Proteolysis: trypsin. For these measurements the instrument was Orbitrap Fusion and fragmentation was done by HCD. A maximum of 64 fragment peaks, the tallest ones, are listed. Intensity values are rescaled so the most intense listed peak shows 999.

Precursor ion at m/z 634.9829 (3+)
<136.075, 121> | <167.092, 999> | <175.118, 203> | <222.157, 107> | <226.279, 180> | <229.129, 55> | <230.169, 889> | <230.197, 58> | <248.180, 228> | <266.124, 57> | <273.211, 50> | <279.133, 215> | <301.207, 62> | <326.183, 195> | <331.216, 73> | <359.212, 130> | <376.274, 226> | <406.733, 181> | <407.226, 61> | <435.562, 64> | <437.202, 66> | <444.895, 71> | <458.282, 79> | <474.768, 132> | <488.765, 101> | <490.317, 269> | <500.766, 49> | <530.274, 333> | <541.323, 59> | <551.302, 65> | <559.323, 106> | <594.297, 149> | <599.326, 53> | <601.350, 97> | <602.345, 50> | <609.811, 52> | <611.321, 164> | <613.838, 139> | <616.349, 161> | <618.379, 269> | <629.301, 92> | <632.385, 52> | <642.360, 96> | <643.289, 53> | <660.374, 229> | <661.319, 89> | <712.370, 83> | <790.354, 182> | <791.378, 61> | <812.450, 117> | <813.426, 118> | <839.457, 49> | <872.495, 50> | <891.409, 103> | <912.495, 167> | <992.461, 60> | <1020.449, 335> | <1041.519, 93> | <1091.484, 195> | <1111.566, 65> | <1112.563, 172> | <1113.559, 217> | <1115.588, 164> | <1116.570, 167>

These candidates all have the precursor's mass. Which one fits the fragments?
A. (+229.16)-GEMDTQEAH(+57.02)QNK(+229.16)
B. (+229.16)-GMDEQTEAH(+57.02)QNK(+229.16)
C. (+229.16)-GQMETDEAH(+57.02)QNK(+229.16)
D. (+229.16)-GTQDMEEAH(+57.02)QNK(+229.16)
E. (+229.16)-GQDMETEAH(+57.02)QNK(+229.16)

E, namely (+229.16)-GQDMETEAH(+57.02)QNK(+229.16).

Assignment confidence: probable
Peak assignments: 376.274: y1 | 490.317: y2 | 618.379: y3 | 812.450: y4 | 406.733: y4 2+ | 530.274: b3 | 661.319: b4 | 790.354: b5 | 891.409: b6 | 1020.449: b7 | 1091.484: b8 | 643.289: b9 2+ | 601.350: y3-NH3 | 629.301: p-NH3 3+ | 230.169: cleaved tag